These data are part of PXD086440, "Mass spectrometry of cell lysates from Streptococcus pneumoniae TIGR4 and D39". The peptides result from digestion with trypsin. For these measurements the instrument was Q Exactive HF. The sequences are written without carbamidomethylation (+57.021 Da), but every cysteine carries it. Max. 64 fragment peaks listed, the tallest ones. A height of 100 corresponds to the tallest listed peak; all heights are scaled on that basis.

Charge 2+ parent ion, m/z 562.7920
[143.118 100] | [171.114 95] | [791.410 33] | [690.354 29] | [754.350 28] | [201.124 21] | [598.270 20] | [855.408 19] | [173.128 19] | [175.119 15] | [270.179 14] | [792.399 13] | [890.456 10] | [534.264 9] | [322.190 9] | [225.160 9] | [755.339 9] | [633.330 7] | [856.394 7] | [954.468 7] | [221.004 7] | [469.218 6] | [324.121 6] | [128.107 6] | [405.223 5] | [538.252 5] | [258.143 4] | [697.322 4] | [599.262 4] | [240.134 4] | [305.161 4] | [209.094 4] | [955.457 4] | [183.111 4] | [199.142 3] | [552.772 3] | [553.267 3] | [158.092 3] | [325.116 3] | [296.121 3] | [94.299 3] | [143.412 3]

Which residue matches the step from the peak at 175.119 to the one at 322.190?
Here the gap is 147.071, a match for phenylalanine (F) with its residue mass of 147.068.

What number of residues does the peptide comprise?
10 residues long.

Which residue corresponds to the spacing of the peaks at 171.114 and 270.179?
The gap equals 99.065 and corresponds to valine (V), which has a residue mass of 99.068.

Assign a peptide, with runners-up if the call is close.
AVVTGVEM(ox)FR [0.99]

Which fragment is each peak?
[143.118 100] [a2] | [171.114 95] [b2] | [791.410 33] [n/a] | [690.354 29] [y6-CH4SO] | [754.350 28] [y6] | [201.124 21] [int. VT] | [598.270 20] [y4] | [855.408 19] [y7] | [173.128 19] [int. VT-CO] | [175.119 15] [y1] | [270.179 14] [b3] | [792.399 13] [n/a] | [890.456 10] [n/a] | [534.264 9] [y4-CH4SO] | [322.190 9] [y2] | [225.160 9] [n/a] | [755.339 9] [n/a] | [633.330 7] [y5-CH4SO] | [856.394 7] [n/a] | [954.468 7] [y8] | [221.004 7] [n/a] | [469.218 6] [y3] | [324.121 6] [n/a] | [128.107 6] [n/a] | [405.223 5] [y3-CH4SO] | [538.252 5] [n/a] | [258.143 4] [int. VTG] | [697.322 4] [y5] | [599.262 4] [n/a] | [240.134 4] [int. VTG-H2O] | [305.161 4] [y2-NH3] | [209.094 4] [n/a] | [955.457 4] [n/a] | [183.111 4] [int. VT-H2O] | [199.142 3] [int. VV] | [552.772 3] [n/a] | [553.267 3] [n/a] | [158.092 3] [y1-NH3] | [325.116 3] [n/a] | [296.121 3] [n/a] | [94.299 3] [n/a] | [143.412 3] [n/a]

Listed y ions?
y1, y2, y3, y4, y5, y6, y7 and y8.